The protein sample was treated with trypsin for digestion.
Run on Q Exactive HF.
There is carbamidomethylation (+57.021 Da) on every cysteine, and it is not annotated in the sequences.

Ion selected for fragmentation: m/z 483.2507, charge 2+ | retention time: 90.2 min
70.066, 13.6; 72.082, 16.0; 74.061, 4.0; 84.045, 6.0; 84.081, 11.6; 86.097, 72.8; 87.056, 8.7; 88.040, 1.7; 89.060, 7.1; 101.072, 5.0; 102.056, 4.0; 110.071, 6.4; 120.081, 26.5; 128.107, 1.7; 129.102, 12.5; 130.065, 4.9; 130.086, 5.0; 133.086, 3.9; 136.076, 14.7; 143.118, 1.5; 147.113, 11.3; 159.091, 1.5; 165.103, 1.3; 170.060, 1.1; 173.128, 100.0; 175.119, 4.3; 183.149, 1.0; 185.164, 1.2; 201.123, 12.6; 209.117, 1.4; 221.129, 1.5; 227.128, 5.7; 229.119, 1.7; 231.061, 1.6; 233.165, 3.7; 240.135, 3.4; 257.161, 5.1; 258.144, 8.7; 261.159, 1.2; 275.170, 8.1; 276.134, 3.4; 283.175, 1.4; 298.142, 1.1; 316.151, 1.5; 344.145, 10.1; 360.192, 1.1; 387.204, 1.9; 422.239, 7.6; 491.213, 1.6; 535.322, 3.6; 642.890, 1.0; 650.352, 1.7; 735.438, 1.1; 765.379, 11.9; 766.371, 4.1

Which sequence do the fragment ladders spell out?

From precursor m/z 483.2507 and charge 2+, the neutral mass comes to 964.487 Da.

y series read C-terminus first; origin at water plus a proton (19.018):
y1 147.113: +128.095 = K
y2 275.170: +128.057 = Q
y3 422.239: +147.069 = F
y4 535.322: +113.083 = L/I
y5 650.352: +115.030 = D
y6 765.379: +115.027 = D
Difference between MH+ and the last y ion: 200.12 = possibly L/I + S, or T + V

The b-ion series, read from the N-terminus, with a start of 1.007 (one proton):
b2 201.123: +200.116 = possibly L/I + S, or T + V
b3 316.151: +115.028 = D

These singly charged ions give only part of the sequence: [gap 200.116]DDLFQK. Read L as L or I.

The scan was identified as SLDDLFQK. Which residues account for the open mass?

The gap of 200.116 is SL, calculated 200.116.
The whole peptide comes to 964.487 Da, against 964.487 measured.

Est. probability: 98%
Fragment matches: {"y(1)": 147.113, "y(2)": 275.170, "y(3)": 422.239, "y(4)": 535.322, "y(5)": 650.352, "y(6)": 765.379, "b(2)": 201.123, "b(3)": 316.151, "y(1)-H2O": 129.102, "y(1)-NH3": 130.086, "y(2)-H2O": 257.161, "y(2)-NH3": 258.144, "b(3)-H2O": 298.142, "a(2)": 173.128, "int. LD": 229.119, "int. DD": 231.061, "int. LF-CO": 233.165, "int. LF": 261.159, "int. FQ": 276.134, "int. LDD": 344.145, "int. DDLF": 491.213, "immonium Q-NH3": 84.045, "immonium K-NH3": 84.081, "immonium L/I": 86.097, "immonium D": 88.040, "immonium Q": 101.072, "immonium F": 120.081}